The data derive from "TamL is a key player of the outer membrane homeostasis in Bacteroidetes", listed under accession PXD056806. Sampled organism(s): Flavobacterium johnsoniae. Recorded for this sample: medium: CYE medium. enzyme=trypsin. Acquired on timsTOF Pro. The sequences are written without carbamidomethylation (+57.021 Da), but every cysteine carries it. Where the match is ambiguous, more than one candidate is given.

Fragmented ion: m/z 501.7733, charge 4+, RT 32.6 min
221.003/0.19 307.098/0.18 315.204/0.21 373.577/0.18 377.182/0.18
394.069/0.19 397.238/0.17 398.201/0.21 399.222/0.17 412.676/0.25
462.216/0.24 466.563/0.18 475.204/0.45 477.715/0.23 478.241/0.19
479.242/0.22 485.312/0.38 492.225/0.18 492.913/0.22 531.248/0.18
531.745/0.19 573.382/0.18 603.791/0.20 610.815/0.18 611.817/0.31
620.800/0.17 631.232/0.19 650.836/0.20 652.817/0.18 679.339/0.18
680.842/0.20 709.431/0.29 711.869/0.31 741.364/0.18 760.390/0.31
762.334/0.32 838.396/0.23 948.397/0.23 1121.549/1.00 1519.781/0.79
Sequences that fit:
#1 SKVAVPTTVHCDHLIQAK | 90%
Mods: only the fixed ones
Molecular formula: C87H146N26O26S
Cleavages seen: 7 of 17
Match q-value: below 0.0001
Precursor neutral mass: 2003.064 Da
Assigned peaks:
- 1121.549: y9
- 1519.781: y13
- 485.312: b5
- 711.869: y12++
- 760.390: y13++
- 709.431: y6
- 315.204: b3
- 478.241: b13+++
- 652.817: y11-NH3++
- 610.815: y10++
- 399.222: internal-VPTT